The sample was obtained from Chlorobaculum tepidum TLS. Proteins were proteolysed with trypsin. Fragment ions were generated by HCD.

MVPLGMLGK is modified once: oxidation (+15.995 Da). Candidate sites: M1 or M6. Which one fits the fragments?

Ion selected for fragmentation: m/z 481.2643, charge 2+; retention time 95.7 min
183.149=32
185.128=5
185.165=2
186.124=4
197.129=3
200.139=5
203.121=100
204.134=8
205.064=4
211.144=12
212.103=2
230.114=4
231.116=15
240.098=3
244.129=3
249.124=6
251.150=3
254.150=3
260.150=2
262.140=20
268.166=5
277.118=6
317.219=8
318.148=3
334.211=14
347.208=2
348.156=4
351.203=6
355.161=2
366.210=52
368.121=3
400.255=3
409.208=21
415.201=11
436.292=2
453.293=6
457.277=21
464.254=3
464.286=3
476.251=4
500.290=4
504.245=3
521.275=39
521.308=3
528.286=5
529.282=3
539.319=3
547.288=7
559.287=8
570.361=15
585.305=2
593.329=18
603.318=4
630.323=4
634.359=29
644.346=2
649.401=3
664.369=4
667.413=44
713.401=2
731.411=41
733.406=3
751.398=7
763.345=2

The fragment evidence, y_7^2 at 366.210, y_5 at 521.275 and y_7 at 731.411, agrees with M6 but not with M1. The modified site is M6, giving MVPLGM(+15.99)LGK.

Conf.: confident, 99%
Assignments: internal PL-CO = 183.15; y_2-H2O = 186.12; internal VP = 197.13; a_2 = 203.12; y_2 = 204.13; internal GM(+15.99) = 205.06; internal PL = 211.14; b_2 = 231.12; internal PLG = 268.17; y_3 = 317.22; internal LGM(+15.99) = 318.15; y_7-CH4SO^2 = 334.21; y_7^2 = 366.21; y_4-CH4SO = 400.26; internal PLGM(+15.99) = 415.20; y_5-CH4SO = 457.28; y_4 = 464.25; y_5-NH3 = 504.25; y_5 = 521.28; internal PLGM(+15.99)L = 528.29; y_6-CH4SO = 570.36; internal PLGM(+15.99)LG = 585.31; y_6 = 634.36; y_7-CH4SO = 667.41; y_7 = 731.41
Probable co-eluting peptide: AKFEAM(+15.99)SAALFDK (3+), giving b_2 = 200.14; y_2 = 262.14; b_3 = 347.21; y_3 = 409.21; b_4 = 476.25; b_5 = 547.29; y_5 = 593.33; y_6 = 664.37; y_7 = 751.40